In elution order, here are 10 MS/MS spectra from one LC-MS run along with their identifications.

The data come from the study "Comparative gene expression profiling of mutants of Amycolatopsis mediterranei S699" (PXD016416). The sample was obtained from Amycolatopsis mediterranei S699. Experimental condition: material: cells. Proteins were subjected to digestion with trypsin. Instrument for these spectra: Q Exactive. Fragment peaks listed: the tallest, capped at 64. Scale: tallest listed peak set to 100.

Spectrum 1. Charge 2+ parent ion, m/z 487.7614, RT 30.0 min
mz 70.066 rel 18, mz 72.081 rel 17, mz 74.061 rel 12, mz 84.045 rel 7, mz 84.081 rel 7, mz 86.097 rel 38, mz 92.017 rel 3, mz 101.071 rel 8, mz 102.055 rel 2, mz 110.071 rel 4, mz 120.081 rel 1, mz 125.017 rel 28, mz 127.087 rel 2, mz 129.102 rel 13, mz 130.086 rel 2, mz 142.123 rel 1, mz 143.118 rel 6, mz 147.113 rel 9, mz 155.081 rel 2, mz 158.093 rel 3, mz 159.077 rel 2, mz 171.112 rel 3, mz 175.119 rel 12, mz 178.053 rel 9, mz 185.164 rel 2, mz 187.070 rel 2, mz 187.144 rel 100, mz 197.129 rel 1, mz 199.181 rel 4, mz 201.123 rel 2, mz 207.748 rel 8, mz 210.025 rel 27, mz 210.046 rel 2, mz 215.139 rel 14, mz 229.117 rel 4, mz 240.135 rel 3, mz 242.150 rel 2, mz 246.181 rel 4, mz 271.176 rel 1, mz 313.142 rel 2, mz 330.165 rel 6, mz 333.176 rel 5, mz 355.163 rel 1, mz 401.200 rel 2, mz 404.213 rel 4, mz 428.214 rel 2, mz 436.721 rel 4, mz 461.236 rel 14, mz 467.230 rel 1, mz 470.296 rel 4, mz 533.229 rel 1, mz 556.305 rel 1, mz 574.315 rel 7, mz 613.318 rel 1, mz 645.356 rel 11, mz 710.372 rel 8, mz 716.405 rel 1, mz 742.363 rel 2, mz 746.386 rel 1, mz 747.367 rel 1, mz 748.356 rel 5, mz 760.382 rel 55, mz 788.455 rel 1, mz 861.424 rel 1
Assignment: TIDALGAGEK
Probability: 0.99
Molecular formula: C41H71N11O16
Matched intensity: 62%
Bond coverage: 7 of 9
Organism: Amycolatopsis mediterranei
Precursor neutral mass: 973.508 Da
Peaks accounted for: {"74.061": "a1", "84.045": "imm E-H2O", "84.081": "imm K-NH3", "86.097": "imm L/I", "102.055": "imm E", "129.102": "y1-H2O", "130.086": "y1-NH3", "143.118": "internal-LG-CO", "147.113": "y1", "159.077": "internal-DA-CO", "171.112": "internal-LG", "187.070": "internal-DA", "187.144": "a2", "197.129": "b2-H2O", "201.123": "internal-ID-CO", "215.139": "b2", "229.117": "internal-ID", "242.150": "internal-ALG", "330.165": "b3", "333.176": "y3", "401.200": "b4", "404.213": "y4", "461.236": "y5", "556.305": "y6-H2O", "574.315": "y6", "645.356": "y7", "760.382": "y8"}

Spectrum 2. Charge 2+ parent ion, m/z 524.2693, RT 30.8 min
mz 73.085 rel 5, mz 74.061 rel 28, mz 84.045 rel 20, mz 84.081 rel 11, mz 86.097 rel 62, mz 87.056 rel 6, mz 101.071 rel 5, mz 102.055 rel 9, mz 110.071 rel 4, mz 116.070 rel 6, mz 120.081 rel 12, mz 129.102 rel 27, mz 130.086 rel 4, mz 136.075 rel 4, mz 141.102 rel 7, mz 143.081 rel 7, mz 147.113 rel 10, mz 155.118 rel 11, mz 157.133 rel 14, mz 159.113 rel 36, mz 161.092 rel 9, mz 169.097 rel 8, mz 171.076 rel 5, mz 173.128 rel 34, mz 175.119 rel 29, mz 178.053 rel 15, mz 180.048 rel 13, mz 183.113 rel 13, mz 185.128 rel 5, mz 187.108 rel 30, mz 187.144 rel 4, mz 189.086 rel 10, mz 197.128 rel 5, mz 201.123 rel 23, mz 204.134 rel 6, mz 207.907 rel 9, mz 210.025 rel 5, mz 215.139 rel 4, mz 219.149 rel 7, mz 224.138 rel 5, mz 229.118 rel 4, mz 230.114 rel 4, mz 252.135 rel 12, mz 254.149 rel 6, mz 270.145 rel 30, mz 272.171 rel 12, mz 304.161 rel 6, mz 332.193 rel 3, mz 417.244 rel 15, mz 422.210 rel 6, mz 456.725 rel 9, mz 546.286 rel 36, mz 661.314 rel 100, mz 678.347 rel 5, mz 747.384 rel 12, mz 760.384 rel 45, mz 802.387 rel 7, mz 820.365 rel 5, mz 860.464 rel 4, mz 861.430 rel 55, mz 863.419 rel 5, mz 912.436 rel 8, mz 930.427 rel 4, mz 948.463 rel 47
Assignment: VSTVDELER
Probability: 0.99
Molecular formula: C43H74N12O18
Matched intensity: 68%
Bond coverage: 8 of 8
Organism: Amycolatopsis mediterranei
Precursor neutral mass: 1046.524 Da
Peaks accounted for: {"74.061": "imm T", "84.045": "imm E-H2O", "86.097": "imm L/I", "102.055": "imm E", "159.113": "a2", "161.092": "internal-ST-CO", "169.097": "b2-H2O", "171.076": "internal-ST-H2O", "173.128": "internal-TV-CO", "175.119": "y1", "183.113": "internal-TV-H2O", "187.108": "b2", "189.086": "internal-ST", "201.123": "internal-TV", "270.145": "b3-H2O", "304.161": "y2", "417.244": "y3", "422.210": "y7-H2O^2+", "546.286": "y4", "661.314": "y5", "760.384": "y6", "861.430": "y7", "948.463": "y8"}

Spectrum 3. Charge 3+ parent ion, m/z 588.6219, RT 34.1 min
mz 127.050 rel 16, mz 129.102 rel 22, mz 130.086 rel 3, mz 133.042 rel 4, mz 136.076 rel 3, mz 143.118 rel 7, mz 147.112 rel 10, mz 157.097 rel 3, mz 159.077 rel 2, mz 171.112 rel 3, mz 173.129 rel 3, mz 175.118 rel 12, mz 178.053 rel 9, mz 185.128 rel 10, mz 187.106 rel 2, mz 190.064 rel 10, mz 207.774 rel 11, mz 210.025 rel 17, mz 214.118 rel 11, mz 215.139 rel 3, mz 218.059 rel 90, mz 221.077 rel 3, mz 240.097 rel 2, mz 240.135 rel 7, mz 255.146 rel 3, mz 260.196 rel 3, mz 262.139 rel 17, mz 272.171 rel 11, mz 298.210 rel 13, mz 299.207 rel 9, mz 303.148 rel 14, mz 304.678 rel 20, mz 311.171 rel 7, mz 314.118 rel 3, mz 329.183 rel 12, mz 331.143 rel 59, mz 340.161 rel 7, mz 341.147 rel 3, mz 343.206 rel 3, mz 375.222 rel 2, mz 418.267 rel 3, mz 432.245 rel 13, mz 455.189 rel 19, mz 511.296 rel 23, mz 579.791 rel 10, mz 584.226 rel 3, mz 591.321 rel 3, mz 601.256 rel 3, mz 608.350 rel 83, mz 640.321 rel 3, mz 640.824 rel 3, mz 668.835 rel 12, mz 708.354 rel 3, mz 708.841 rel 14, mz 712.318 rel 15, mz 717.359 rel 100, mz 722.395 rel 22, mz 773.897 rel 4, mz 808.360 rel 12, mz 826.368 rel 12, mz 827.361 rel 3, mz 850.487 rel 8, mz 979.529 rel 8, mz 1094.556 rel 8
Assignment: C[Carbamidomethyl]GLPGGQDEKNPPAAPR
Probability: 0.99
Molecular formula: C73H118N24O25S
Matched intensity: 67%
Bond coverage: 13 of 16
Organism: Amycolatopsis mediterranei
Precursor neutral mass: 1762.844 Da
Peaks accounted for: {"133.042": "a1", "143.118": "internal-GL-CO", "171.112": "internal-GL", "175.118": "y1", "190.064": "a2", "218.059": "b2", "240.135": "internal-PAA", "255.146": "y2-NH3", "272.171": "y2", "303.148": "a3", "304.678": "y6^2+", "331.143": "b3", "340.161": "internal-PGGQ", "343.206": "y3", "455.189": "internal-PGGQD", "511.296": "y5", "584.226": "internal-PGGQDE", "591.321": "y6-NH3", "608.350": "y6", "640.321": "y12^2+", "640.824": "y12^2+ 13C", "668.835": "y13^2+", "708.354": "y14-H2O^2+", "708.841": "y14-NH3^2+", "717.359": "y14^2+", "722.395": "y7", "773.897": "y15^2+", "850.487": "y8", "979.529": "y9", "1094.556": "y10"}

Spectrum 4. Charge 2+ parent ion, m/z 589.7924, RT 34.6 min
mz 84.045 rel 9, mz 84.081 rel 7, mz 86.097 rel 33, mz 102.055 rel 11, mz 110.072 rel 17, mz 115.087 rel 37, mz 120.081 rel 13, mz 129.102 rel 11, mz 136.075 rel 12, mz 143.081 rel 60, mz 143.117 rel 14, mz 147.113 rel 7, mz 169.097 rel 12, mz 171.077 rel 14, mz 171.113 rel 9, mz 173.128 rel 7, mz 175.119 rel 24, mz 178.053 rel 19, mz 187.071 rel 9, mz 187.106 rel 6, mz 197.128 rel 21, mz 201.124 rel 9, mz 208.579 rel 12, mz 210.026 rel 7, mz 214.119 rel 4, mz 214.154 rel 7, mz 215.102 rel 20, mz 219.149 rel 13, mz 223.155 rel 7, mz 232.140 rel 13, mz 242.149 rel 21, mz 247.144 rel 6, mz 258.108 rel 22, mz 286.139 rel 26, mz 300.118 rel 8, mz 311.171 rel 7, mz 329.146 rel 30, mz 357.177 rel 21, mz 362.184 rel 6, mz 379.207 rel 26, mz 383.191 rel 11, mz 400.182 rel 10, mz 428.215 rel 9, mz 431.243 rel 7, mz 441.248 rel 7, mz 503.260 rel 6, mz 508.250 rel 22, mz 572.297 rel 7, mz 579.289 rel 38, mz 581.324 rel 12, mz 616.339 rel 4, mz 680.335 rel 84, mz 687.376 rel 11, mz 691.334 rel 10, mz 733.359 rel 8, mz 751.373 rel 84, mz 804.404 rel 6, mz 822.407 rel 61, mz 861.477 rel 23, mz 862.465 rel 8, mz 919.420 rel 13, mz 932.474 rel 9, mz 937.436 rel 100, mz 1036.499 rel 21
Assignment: AAVDAATAEFGR
Probability: 0.99
Molecular formula: C50H79N15O18
Matched intensity: 67%
Bond coverage: 10 of 11
Organism: Amycolatopsis mediterranei
Precursor neutral mass: 1177.570 Da
Peaks accounted for: {"84.045": "imm E-H2O", "102.055": "imm E", "115.087": "a2", "120.081": "imm F", "143.081": "b2", "143.117": "internal-AV-CO", "171.113": "internal-AV", "175.119": "y1", "187.071": "internal-DA", "187.106": "internal-VD-CO", "214.154": "a3", "215.102": "internal-VD", "232.140": "y2", "242.149": "b3", "258.108": "internal-DAA", "286.139": "internal-AVD", "357.177": "b4", "362.184": "y3-NH3", "379.207": "y3", "428.215": "b5", "508.250": "y4", "579.289": "y5", "680.335": "y6", "733.359": "y7-H2O", "751.373": "y7", "804.404": "y8-H2O", "822.407": "y8", "919.420": "y9-H2O", "937.436": "y9", "1036.499": "y10"}

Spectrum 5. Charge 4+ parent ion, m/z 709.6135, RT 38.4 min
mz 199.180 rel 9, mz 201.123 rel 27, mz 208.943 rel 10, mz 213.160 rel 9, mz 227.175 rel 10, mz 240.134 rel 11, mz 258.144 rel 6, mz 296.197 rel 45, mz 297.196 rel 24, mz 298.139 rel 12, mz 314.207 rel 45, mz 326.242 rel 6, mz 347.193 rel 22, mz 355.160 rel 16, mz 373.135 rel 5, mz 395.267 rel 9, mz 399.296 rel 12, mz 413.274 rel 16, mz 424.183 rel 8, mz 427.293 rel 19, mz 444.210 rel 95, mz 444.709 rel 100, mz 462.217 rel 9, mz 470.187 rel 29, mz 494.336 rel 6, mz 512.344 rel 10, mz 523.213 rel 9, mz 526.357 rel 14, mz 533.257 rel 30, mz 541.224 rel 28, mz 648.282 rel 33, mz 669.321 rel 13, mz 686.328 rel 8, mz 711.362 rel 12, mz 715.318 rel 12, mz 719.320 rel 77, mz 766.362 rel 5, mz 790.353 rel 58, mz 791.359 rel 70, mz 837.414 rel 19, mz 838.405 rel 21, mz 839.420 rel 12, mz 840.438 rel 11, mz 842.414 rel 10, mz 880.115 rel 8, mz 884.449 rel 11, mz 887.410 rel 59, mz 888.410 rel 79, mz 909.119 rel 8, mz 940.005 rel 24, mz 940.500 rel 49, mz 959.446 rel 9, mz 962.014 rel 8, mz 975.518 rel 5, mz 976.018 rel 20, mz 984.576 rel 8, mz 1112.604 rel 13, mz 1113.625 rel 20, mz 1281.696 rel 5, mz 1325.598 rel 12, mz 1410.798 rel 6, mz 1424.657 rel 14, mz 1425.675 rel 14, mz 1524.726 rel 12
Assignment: ISLIVVKDDEPAKPAEGDAPAADADAEK
Probability: 0.90
Molecular formula: C122H199N31O46
Matched intensity: 56%
Bond coverage: 12 of 27
Organism: Amycolatopsis mediterranei
Precursor neutral mass: 2834.425 Da
Peaks accounted for: {"201.123": "b2", "240.134": "internal-APA", "258.144": "y2-H2O", "296.197": "b3-H2O", "298.139": "internal-EPA", "314.207": "b3", "326.242": "internal-LIV", "347.193": "y3", "355.160": "internal-PAEG", "373.135": "internal-AEGD", "399.296": "a4", "413.274": "internal-SLIV", "427.293": "b4", "444.210": "y9^2+", "444.709": "y9^2+ 13C", "462.217": "y4", "470.187": "internal-PAEGD", "526.357": "b5", "533.257": "y5", "541.224": "internal-PAEGDA", "648.282": "y6", "719.320": "y7", "790.353": "y8", "887.410": "y9", "1112.604": "b10"}

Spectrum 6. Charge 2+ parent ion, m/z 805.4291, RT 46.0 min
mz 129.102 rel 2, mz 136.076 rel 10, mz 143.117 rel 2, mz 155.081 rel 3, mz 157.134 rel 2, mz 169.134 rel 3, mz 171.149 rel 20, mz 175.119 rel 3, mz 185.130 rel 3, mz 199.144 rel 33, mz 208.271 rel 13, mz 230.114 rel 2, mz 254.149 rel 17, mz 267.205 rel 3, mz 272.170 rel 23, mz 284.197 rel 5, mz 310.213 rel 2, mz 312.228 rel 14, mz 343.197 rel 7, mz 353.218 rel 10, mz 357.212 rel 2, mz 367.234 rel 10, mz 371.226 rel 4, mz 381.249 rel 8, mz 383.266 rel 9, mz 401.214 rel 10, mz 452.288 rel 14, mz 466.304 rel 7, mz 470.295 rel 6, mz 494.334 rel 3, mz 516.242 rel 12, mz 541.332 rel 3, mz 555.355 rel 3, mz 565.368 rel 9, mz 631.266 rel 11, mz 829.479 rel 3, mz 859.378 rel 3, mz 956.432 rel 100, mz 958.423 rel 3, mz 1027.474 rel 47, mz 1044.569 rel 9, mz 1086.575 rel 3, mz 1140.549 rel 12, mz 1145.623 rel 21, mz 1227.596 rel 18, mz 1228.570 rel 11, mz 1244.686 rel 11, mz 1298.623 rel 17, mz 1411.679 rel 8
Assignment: VVIASLAPLDDDEPR
Probability: 0.99
Molecular formula: C70H116N18O25
Matched intensity: 69%
Bond coverage: 12 of 14
Organism: Amycolatopsis mediterranei
Precursor neutral mass: 1608.844 Da
Peaks accounted for: {"157.134": "internal-IA-CO", "171.149": "a2", "175.119": "y1", "185.130": "internal-IA", "199.144": "b2", "272.170": "y2", "284.197": "internal-VIA", "312.228": "b3", "343.197": "internal-ASLA", "371.226": "internal-VIAS", "383.266": "b4", "401.214": "y3", "452.288": "b5-H2O", "470.295": "b5", "516.242": "y4", "565.368": "b6-H2O", "631.266": "y5", "859.378": "y7", "956.432": "y8", "1027.474": "y9", "1140.549": "y10", "1227.596": "y11", "1298.623": "y12"}

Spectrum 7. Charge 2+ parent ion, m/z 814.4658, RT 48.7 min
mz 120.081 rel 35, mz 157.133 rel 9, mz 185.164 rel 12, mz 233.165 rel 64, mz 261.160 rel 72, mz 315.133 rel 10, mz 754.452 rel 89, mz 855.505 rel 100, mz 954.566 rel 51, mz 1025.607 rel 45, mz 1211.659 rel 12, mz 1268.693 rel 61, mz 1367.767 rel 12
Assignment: LFVGGEAVTPAGLQLR
Probability: 0.90
Molecular formula: C74H122N20O21
Matched intensity: 95%
Bond coverage: 7 of 15
Organism: Amycolatopsis mediterranei
Precursor neutral mass: 1626.917 Da
Peaks accounted for: {"120.081": "imm F", "233.165": "a2", "261.160": "b2", "754.452": "y7", "855.505": "y8", "954.566": "y9", "1025.607": "y10", "1211.659": "y12", "1268.693": "y13", "1367.767": "y14"}

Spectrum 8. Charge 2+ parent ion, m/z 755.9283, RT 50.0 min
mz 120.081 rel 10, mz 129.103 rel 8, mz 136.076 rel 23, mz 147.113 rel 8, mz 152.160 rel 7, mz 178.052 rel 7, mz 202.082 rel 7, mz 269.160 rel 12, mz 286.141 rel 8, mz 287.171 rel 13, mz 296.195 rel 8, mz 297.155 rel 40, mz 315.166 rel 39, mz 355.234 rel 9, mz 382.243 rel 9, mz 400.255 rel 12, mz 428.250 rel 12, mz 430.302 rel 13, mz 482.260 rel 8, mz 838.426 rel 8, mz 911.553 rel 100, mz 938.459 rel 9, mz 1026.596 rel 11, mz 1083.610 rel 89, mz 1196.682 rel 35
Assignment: GGSLLGDPVVADLAVK
Probability: 0.90
Molecular formula: C67H115N17O22
Matched intensity: 79%
Bond coverage: 6 of 15
Organism: Amycolatopsis mediterranei
Precursor neutral mass: 1509.842 Da
Peaks accounted for: {"129.103": "y1-H2O", "147.113": "y1", "202.082": "b3", "286.141": "internal-LGD", "287.171": "a4", "296.195": "internal-PVV", "297.155": "b4-H2O", "315.166": "b4", "400.255": "a5", "428.250": "b5", "430.302": "y4", "482.260": "internal-PVVAD", "911.553": "y9", "1083.610": "y11", "1196.682": "y12"}

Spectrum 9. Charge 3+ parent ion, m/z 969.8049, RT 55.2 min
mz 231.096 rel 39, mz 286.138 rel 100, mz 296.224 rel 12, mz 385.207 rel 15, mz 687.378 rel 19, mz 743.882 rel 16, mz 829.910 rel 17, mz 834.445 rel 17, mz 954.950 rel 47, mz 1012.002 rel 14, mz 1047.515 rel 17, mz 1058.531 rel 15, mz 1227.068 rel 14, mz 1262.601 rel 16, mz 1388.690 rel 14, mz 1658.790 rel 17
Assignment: DGLVAETEALSYGDVTDLSHFGGAVIDR
Probability: 0.90
Molecular formula: C126H195N33O46
Matched intensity: 78%
Bond coverage: 8 of 27
Organism: Amycolatopsis mediterranei
Precursor neutral mass: 2906.393 Da
Peaks accounted for: {"231.096": "internal-ET", "286.138": "b3", "385.207": "b4", "687.378": "y7", "743.882": "y14^2+", "829.910": "y16^2+", "834.445": "y8", "954.950": "y18^2+", "1058.531": "y10", "1658.790": "y16"}

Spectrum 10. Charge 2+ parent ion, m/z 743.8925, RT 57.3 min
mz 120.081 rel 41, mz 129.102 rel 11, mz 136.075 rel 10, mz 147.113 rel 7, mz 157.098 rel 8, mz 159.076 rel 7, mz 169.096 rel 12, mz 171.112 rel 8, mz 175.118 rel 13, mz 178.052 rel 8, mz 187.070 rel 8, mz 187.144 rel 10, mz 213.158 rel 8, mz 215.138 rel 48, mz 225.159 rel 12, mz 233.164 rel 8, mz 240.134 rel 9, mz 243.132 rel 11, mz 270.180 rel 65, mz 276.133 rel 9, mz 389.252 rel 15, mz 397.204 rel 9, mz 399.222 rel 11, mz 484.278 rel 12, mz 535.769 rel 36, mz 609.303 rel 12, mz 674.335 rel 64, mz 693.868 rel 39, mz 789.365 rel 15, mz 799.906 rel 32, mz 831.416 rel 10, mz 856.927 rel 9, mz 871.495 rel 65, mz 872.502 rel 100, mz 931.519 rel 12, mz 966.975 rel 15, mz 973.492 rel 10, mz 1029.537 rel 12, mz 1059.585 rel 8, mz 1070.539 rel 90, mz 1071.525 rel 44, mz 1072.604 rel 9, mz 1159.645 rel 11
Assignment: VGLFPAIDPDDVTK
Probability: 0.99
Molecular formula: C68H107N15O22
Matched intensity: 38%
Bond coverage: 7 of 13
Organism: Amycolatopsis mediterranei
Precursor neutral mass: 1485.770 Da
Peaks accounted for: {"120.081": "imm F", "129.102": "a2", "147.113": "y1", "157.098": "b2", "270.180": "b3", "535.769": "y10^2+", "609.303": "y11^2+", "674.335": "y6", "789.365": "y7", "973.492": "y9", "1070.539": "y10"}